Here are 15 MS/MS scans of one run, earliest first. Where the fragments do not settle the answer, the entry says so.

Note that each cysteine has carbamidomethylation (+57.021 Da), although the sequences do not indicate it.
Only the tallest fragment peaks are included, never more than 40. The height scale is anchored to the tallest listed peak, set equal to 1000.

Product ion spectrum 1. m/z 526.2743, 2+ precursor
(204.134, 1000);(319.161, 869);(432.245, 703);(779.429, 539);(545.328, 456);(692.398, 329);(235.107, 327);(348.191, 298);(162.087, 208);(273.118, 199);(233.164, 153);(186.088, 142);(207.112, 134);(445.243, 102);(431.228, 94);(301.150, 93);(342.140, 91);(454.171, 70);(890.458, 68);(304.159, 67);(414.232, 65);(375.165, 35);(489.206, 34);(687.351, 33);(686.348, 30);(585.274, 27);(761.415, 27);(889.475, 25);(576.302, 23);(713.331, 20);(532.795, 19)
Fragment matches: nothing assigned
Peptide matches: unknown

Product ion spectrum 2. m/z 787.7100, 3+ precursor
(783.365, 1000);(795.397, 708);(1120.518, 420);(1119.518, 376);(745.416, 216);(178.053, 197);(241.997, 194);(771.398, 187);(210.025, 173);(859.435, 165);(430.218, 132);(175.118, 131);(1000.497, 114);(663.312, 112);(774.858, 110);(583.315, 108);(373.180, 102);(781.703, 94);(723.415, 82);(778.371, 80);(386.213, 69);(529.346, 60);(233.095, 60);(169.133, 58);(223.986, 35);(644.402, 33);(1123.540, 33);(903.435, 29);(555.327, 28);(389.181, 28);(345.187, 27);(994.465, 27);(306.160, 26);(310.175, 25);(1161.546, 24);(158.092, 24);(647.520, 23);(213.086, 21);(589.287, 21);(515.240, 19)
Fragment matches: 783.365: y13^2, 795.397: b7, 175.118: y1, 1000.497: y9-NH3, 663.312: y17^3, 774.858: y13-NH3^2, 583.315: b5, 373.180: b3, 781.703: prec-NH3^3, 778.371: b7-NH3, 386.213: y3, 903.435: y8-NH3, 389.181: PYQ internal, 345.187: a3, 994.465: y17^2, 158.092: y1-NH3, 213.086: PD internal
Peptide matches:
  RSEPIPDPYQCPSGFSRPNR isolated at M+1 (very likely)

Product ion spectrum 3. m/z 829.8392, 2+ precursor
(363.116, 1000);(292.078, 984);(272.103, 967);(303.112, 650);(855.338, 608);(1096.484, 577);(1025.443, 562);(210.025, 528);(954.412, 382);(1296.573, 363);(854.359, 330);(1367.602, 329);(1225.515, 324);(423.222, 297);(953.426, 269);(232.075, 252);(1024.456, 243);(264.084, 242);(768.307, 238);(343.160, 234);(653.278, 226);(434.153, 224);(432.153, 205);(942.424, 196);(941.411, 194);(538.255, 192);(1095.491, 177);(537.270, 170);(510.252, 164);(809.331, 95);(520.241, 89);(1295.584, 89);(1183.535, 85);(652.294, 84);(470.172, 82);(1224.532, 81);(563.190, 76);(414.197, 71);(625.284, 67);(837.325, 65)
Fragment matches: 363.116: b3, 292.078: b2, 303.112: CAA internal, 855.338: y7, 1096.484: y10, 1025.443: y9, 954.412: y8, 1296.573: y12, 1367.602: y13, 1225.515: y11, 423.222: y3, 232.075: CA internal, 264.084: a2, 768.307: y6, 343.160: AAEA internal, 653.278: y5, 434.153: b4, 432.153: CAAE internal, 538.255: y4, 520.241: y4-H2O, 563.190: b5, 837.325: y7-H2O
Peptide matches:
  MCAAEAAVSDDN(+0.98)FEK (very likely)

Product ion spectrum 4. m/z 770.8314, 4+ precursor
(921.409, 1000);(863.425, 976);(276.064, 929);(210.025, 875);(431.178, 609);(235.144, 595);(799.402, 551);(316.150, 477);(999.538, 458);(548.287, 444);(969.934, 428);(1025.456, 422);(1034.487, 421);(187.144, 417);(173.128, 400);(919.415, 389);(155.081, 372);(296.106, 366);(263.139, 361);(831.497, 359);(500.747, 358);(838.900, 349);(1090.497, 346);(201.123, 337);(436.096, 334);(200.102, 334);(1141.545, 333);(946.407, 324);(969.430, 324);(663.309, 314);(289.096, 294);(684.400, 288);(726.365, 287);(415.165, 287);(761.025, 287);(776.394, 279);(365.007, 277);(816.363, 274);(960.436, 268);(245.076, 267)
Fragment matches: 863.425: y7, 316.150: SLD internal, 548.287: y4, 969.934: y16^2 isotope, 500.747: y8^2, 838.900: y14^2, 436.096: CDC internal, 200.102: b3, 969.430: y16^2, 663.309: y5, 289.096: GAC internal, 776.394: y6, 960.436: y16-H2O^2
Peptide matches:
  AGACDCYTLQTCHAAFSYHSLDQCLK isolated at M+3 (likely)
  AGACDCYTLQ(+0.98)TCHAAFSYHSLDQCLK isolated at M+2 (long shot)
A deamidated peptide is hard to tell from a heavier isotope of the unmodified one.

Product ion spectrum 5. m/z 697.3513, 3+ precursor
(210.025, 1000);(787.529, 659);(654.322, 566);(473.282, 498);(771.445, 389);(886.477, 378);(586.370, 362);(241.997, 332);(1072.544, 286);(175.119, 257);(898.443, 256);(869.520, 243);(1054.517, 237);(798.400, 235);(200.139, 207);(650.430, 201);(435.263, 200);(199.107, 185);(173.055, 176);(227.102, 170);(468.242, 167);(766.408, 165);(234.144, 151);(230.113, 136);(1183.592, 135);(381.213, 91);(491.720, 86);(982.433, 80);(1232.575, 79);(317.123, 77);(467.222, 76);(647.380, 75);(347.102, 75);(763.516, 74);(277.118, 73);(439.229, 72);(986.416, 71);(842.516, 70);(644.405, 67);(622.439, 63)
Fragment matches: 473.282: y4, 771.445: y7, 886.477: y8, 586.370: y5, 1072.544: y10, 175.119: y1, 1054.517: y10-H2O, 1232.575: y11, 347.102: CGE internal
Peptide matches:
  LQTQVSSLCGEDGQLGQLR isolated at M+1 (very likely)

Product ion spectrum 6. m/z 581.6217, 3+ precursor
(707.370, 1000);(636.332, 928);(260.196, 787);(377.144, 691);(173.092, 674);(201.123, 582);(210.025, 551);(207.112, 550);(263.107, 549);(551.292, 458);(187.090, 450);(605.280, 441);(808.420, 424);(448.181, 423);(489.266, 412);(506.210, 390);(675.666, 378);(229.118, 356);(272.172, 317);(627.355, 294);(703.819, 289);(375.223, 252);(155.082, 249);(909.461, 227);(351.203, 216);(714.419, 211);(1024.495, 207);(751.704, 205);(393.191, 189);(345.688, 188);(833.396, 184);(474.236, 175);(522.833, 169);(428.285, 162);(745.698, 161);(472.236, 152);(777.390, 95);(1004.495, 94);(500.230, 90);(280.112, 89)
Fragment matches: 707.370: y6, 636.332: y5, 260.196: y2, 377.144: FND internal, 173.092: TA internal, 201.123: ID-CO internal, 187.090: b3-H2O^2, 605.280: b5, 808.420: y7, 448.181: AFND internal, 489.266: y4, 506.210: b4, 229.118: ID internal, 375.223: y3, 155.082: TA-H2O internal, 909.461: y8, 1024.495: y9, 833.396: b7, 474.236: MKDV internal, 472.236: y4-NH3
Peptide matches:
  MMKDVIDTTAFNDIK isolated at M+1 (near certain)

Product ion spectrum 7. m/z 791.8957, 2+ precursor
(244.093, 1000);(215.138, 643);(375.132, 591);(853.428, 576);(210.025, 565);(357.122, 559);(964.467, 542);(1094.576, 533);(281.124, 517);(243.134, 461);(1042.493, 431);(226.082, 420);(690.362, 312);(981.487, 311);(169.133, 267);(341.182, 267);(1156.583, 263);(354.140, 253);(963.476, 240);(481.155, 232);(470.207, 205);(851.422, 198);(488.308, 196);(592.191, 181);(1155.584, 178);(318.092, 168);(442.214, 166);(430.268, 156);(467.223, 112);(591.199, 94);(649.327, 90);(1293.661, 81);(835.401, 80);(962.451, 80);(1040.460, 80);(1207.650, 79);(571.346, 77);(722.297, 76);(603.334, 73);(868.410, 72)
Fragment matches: 244.093: b2, 375.132: b3, 853.428: y7, 357.122: b3-H2O, 964.467: y8-NH3, 1094.576: y9, 226.082: b2-H2O, 690.362: y6, 981.487: y8, 963.476: y8-H2O, 481.155: YSDD internal, 470.207: b4-H2O, 488.308: y4, 318.092: SDD internal, 1207.650: y10, 603.334: y5
Peptide matches:
  ENMLLQYSDDIIK isolated at M+1 (near certain)

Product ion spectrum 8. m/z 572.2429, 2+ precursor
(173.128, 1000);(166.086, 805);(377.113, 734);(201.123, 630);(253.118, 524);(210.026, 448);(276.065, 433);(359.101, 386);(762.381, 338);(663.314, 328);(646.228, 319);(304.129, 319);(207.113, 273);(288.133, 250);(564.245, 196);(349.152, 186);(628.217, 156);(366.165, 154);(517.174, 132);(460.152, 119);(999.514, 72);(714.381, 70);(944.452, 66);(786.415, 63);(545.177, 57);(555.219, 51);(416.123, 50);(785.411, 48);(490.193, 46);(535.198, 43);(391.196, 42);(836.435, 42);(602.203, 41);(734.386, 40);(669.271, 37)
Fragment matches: 166.086: y1, 377.113: b3, 253.118: y2, 276.065: b2, 359.101: b3-H2O, 646.228: b5-H2O, 288.133: TW internal, 349.152: y3-H2O, 545.177: b4-H2O
Peptide matches:
  CDTWTINSF (near certain)

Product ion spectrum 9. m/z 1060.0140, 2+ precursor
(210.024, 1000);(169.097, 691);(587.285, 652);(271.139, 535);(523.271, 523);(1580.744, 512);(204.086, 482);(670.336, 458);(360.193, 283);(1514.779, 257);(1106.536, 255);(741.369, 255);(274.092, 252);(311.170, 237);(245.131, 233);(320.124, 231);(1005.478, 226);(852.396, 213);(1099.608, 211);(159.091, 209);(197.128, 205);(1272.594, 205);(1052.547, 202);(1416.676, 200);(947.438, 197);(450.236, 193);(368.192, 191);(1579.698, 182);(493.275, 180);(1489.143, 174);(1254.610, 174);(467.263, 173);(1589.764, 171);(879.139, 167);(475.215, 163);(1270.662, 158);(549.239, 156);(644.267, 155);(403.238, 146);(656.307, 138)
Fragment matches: 169.097: b2, 523.271: y5, 670.336: y6, 1106.536: y10, 741.369: y7, 1005.478: y9, 1416.676: y12
Peptide matches:
  APVN(+0.98)GVYYFTYTAFTTSSK isolated at M+1 (toss-up)
  APVNGVYYFTYTAFTTSSK isolated at M+2 (long shot)
A deamidated peptide is hard to tell from a heavier isotope of the unmodified one.

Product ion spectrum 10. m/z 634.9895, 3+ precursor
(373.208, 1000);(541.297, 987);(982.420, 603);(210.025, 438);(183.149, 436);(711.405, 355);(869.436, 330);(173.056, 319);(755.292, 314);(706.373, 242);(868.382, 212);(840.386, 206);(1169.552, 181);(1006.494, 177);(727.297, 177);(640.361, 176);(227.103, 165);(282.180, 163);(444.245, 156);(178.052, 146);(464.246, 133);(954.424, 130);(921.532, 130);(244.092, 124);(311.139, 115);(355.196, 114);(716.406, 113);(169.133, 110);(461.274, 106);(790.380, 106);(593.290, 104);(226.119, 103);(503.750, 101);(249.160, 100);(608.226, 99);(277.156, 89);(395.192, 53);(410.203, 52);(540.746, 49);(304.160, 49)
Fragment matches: 373.208: y3, 541.297: y5, 982.420: b10, 711.405: y7, 173.056: b2, 755.292: b8, 868.382: b9, 840.386: a9, 727.297: a8, 640.361: y6, 227.103: PE internal, 282.180: PLA internal, 444.245: y4, 954.424: a10, 921.532: y9, 244.092: b3, 355.196: y3-H2O, 461.274: y9^2, 608.226: b7, 395.192: PAPE internal
Peptide matches:
  DGAGDVAFINPLAVPAPEK, carrying a sodium ion in place of a proton (+21.982 Da) at an undetermined site (very likely)

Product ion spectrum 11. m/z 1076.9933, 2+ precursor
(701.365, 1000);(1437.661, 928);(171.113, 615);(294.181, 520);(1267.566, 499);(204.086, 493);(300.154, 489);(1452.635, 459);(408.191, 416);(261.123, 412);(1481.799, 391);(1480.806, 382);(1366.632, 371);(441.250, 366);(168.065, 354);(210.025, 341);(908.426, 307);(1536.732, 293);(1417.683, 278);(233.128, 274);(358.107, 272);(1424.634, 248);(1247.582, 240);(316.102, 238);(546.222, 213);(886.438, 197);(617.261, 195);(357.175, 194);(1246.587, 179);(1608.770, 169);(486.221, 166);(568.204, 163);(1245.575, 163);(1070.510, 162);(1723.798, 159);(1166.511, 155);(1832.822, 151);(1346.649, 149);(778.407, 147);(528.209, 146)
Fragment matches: nothing assigned
Peptide matches: no peptide assigned

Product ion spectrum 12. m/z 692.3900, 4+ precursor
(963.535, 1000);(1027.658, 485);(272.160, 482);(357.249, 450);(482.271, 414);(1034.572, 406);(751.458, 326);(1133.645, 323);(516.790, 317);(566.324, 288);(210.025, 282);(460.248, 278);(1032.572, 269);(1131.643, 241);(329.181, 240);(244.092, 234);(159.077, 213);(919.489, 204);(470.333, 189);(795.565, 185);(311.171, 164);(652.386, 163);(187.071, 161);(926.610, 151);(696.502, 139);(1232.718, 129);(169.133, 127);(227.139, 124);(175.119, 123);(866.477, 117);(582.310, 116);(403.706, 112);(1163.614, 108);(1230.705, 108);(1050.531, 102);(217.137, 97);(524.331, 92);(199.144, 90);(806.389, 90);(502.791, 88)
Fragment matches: 963.535: y8, 272.160: b3, 482.271: y8^2, 1034.572: y9, 751.458: y6, 1133.645: y10, 159.077: b2, 652.386: y5, 1232.718: y11, 175.119: y1, 866.477: y7, 524.331: y4, 199.144: VV internal
Peptide matches:
  SAIMPEVTHLELLVVVAPDVQLVHR isolated at M+1 (very likely)

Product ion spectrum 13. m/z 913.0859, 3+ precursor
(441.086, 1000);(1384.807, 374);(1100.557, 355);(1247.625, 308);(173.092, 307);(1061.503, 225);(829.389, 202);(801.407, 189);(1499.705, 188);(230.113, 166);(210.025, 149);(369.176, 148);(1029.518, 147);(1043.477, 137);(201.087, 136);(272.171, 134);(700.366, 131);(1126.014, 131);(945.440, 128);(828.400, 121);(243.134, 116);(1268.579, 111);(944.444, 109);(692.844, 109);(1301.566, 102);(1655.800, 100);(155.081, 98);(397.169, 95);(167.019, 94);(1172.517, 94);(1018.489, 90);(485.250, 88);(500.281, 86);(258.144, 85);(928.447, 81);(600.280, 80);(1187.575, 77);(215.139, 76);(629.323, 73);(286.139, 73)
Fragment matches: 1499.705: b13, 944.444: b17^2, 692.844: b12^2
Peptide matches:
  MEVPSKGRWTPDDISSTPSSSGMQ(+0.98)R (long shot)
  MEVPSKGRWTPDDISSTPSSSGMQR isolated at M+1 (long shot)
A deamidated peptide is hard to tell from a heavier isotope of the unmodified one.

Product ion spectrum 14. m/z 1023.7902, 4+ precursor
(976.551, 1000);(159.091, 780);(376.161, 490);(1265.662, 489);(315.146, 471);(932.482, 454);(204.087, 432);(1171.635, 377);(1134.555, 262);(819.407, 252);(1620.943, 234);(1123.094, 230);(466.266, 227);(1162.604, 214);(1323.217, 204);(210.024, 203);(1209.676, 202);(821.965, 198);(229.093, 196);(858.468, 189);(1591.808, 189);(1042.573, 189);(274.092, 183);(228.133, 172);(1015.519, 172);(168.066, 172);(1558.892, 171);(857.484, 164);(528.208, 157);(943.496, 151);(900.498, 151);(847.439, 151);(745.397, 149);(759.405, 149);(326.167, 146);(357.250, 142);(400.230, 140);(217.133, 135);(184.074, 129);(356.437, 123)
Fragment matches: 976.551: y8, 159.091: immonium W, 376.161: b3, 1265.662: y23^2, 315.146: WQ internal, 932.482: b8, 819.407: b7, 1123.094: y20^2, 1162.604: y10, 229.093: b2, 1591.808: y14, 1015.519: b9-H2O, 759.405: y13-NH3^2
Peptide matches:
  NNFLKDSITTWQITAISLSKTHGICVADPFEMIVLK isolated at M+1 (very likely)

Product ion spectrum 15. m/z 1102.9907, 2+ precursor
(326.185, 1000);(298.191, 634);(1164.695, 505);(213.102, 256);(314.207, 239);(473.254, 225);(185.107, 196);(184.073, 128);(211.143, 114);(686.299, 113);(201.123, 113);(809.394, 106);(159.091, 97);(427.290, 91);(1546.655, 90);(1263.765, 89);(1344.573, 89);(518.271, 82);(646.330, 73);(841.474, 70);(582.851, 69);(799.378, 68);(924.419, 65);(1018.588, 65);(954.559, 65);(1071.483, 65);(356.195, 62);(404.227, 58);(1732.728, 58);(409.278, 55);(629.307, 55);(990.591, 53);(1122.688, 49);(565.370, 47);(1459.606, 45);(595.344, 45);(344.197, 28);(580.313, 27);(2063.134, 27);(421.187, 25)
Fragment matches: 326.185: b2, 298.191: a2, 473.254: b3, 201.123: y2-NH3, 809.394: y6, 159.091: immonium W, 1546.655: y13, 1344.573: y11, 518.271: y4, 646.330: y5, 924.419: y7, 1071.483: y8, 404.227: y3, 1732.728: y14, 629.307: y5-NH3, 1459.606: y12, 421.187: FWS internal
Peptide matches:
  (+26.02)-LWFWSDGSEFDYQNWAK (very likely)

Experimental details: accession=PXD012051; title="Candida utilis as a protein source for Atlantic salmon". The sample was prepared from Salmo salar. Experimental condition: material: blood plasma. Digest: trypsin. The instrument used was Q Exactive.